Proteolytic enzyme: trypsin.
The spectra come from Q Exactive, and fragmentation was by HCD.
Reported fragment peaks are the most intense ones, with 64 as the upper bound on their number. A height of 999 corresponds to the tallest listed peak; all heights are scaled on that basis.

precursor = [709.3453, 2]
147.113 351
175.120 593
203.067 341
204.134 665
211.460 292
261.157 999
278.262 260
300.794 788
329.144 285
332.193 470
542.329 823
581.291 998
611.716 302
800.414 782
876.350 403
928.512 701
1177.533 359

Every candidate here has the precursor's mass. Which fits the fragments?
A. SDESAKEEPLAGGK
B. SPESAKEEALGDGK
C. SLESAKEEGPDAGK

A. Ion matches (b and y): 9 for A, 2 for B and 2 for C.

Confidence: 99%
Peaks accounted for:
147.113  y1
204.134  y2
261.157  y3
332.193  y4
542.329  y6
800.414  y8
928.512  y9
203.067  b2
876.350  b8